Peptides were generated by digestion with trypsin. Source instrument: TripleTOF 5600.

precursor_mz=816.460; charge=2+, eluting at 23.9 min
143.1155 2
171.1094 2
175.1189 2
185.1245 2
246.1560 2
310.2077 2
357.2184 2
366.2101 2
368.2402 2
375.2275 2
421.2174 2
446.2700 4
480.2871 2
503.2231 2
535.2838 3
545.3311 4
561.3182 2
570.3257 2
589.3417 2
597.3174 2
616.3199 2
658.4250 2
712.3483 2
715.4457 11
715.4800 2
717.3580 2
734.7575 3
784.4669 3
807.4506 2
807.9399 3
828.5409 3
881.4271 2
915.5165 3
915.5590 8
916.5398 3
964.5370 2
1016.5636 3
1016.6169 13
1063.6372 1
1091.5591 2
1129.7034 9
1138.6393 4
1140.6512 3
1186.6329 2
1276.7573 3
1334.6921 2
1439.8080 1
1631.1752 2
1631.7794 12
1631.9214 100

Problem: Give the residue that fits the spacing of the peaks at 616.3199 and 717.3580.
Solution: Observed difference: 101.0381. Matching residue: threonine (T). Residue mass: 101.0477.

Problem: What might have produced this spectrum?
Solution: GLGQM(+15.99)LTSIGIVSLAR (99%)

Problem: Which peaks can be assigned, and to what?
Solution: 143.12 (a2) | 171.11 (b2) | 175.12 (y1) | 246.16 (y2) | 446.27 (y4) | 503.22 (b5) | 545.33 (y5) | 616.32 (b6) | 658.43 (y6) | 715.45 (y7) | 717.36 (b7) | 784.47 (precursor-CH4SO(2+)) | 807.45 (precursor-H2O(2+)) | 807.94 (precursor-NH3(2+)) | 828.54 (y8) | 915.56 (y9) | 1016.62 (y10) | 1129.70 (y11) | 1186.63 (b12) | 1439.81 (b15-H2O) | 1631.92 (precursor)